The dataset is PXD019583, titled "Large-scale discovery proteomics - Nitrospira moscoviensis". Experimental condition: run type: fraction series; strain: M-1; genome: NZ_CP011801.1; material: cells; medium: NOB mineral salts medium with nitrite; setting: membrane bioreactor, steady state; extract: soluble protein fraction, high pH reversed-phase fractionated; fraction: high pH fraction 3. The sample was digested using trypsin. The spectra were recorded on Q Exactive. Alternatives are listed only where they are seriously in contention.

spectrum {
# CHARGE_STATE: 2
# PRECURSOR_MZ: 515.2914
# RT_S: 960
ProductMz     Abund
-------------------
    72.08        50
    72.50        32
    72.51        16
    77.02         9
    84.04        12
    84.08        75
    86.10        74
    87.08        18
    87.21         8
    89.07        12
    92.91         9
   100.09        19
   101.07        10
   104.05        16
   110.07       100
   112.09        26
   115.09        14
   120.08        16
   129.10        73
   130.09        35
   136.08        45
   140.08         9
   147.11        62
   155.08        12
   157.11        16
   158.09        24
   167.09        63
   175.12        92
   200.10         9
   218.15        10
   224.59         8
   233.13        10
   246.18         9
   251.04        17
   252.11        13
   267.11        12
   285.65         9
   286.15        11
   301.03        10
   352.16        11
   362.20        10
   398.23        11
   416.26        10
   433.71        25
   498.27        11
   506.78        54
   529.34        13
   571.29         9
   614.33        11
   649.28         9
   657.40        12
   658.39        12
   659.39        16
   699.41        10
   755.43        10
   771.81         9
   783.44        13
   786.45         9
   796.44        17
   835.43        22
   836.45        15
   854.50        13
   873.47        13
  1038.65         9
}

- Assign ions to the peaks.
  [(84.04, "imm. E-H2O"), (86.10, "imm. L/I"), (101.07, "imm. Q"), (112.09, "imm. R-NH3"), (157.11, "y1-H2O"), (158.09, "y1-NH3"), (175.12, "y1"), (286.15, "y3-NH3"), (416.26, "y4"), (506.78, "precursor-NH3^2"), (614.33, "b5"), (657.40, "y6"), (786.45, "y7"), (873.47, "y8")]

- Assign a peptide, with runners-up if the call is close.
  1. RSELQIGAR (99%)